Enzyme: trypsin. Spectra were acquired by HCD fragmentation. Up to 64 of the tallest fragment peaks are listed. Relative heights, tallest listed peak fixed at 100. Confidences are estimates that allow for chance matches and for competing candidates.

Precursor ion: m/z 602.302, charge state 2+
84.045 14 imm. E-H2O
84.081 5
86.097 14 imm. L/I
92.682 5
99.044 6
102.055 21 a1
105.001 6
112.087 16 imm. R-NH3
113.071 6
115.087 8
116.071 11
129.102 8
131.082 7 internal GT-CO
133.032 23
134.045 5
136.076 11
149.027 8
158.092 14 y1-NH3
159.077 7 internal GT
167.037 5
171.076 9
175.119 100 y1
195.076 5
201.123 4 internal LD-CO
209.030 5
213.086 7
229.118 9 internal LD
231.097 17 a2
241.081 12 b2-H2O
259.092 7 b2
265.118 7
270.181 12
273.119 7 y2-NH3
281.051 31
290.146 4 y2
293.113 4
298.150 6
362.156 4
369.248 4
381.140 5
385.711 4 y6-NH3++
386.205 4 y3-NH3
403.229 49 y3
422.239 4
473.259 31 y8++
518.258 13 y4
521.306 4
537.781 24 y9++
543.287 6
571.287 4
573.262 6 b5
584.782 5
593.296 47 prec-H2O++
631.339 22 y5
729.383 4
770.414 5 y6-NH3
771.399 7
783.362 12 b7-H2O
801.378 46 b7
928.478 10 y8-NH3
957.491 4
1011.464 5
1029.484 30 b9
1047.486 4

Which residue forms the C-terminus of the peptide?
R, that is, arginine.

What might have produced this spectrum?
EEGTRLDLDR - 99%